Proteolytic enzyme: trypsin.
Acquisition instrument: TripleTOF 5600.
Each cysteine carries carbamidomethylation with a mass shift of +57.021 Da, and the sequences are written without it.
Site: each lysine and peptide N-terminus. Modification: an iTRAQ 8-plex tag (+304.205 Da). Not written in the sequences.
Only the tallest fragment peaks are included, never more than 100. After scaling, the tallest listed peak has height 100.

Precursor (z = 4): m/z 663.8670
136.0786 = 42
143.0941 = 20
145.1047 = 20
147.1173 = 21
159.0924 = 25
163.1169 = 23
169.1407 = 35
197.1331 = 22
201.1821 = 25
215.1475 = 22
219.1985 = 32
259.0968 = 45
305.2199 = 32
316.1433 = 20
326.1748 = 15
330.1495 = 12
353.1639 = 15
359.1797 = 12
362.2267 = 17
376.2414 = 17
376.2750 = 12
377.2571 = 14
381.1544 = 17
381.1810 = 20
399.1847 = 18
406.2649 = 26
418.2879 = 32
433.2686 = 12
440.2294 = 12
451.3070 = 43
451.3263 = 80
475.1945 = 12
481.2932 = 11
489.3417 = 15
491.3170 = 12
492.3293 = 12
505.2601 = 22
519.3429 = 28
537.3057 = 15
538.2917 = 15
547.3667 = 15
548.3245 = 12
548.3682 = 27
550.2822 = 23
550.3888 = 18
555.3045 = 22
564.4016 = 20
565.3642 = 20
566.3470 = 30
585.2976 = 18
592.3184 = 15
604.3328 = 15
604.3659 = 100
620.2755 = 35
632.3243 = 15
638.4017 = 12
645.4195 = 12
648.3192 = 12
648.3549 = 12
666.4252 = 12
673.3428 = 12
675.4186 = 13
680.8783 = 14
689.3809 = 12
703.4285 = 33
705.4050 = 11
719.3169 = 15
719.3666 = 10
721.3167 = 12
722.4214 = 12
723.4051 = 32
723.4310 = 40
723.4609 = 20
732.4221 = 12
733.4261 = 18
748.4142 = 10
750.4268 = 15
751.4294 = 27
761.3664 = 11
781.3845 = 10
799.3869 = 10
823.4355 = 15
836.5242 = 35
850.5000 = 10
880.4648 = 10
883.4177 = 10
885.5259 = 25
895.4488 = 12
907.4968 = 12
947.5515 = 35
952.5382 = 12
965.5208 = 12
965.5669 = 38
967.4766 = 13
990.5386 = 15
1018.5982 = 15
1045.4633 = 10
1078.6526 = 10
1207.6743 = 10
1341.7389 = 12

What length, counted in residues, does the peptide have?
It contains 19 residues.

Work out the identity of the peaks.
451.33 [y1+ +K]; 565.36 [y2+ +N]; 751.43 [y3+ +W]; 850.50 [y4+ +V]; 947.55 [y5+ +P]; 1018.60 [y6+ +A]; 566.35 [y7++ +L]; 723.41 [y11++]; 965.52 [y15++]; 406.26 [b1+ +T]; 519.34 [b2+ +L]; 666.43 [b3+ +F]; 723.43 [b4+ +G]; 836.52 [b5+ +I]; 965.57 [b6+ +E]; 1078.65 [b7+ +I]; 1207.67 [b8+ +E]; 548.32 [y2-NH3+]; 733.43 [y3-H2O+]; 159.09 [immonium W]

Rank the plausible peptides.
TLFGIEIEAADGLAPVWNK (confidence 99%)